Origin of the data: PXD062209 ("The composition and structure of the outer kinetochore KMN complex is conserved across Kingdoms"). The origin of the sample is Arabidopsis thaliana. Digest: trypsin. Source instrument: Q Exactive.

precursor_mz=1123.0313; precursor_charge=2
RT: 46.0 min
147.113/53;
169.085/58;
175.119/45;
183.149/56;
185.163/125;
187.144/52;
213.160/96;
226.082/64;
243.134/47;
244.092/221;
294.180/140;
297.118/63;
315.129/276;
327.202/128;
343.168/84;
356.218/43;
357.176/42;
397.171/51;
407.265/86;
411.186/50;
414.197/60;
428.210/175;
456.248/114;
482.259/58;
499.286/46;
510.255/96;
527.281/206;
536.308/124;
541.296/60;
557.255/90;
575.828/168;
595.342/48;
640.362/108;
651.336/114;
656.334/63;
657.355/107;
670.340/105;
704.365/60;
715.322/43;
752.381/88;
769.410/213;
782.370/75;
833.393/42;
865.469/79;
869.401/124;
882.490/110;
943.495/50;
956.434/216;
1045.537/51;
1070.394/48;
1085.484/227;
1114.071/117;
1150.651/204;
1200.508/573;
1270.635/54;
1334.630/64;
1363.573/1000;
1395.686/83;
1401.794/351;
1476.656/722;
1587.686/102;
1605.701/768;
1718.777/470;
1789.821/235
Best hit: LVNEALELYDESSMDEIFK (secure)
Mods: none; Elemental formula: C99H153N21O36S; Bond coverage: 17 of 18; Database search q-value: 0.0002; Protein match: Protein MIS12 homolog (MIS12, Q2V0Z5); Protein's organism: Arabidopsis thaliana; Observed mass: 2244.048 Da; Stretches of unproven order: L1-V2
Fragment assignments: y1 (147.113) | y2 (294.180) | y3 (407.265) | y4 (536.308) | y5 (651.336) | y6 (782.370) | y7 (869.401) | y8 (956.434) | y9 (1085.484) | y10 (1200.508) | y11 (1363.573) | y12 (1476.656) | y13 (1605.701) | y14 (1718.777) | y15 (1789.821) | b2 (213.160) | b3 (327.202) | b4 (456.248) | b5 (527.281) | b6 (640.362) | b7 (769.410) | b8 (882.490) | y13-H2O (1587.686) | b5-NH3 (510.255) | b7-NH3 (752.381) | b8-NH3 (865.469) | a2 (185.163) | a5 (499.286) | internal-NE-H2O (226.082) | internal-LE (243.134) | internal-NE (244.092) | internal-NEA-H2O (297.118) | internal-NEA (315.129) | internal-LEL (356.218) | internal-VNEA (414.197) | internal-NEAL (428.210)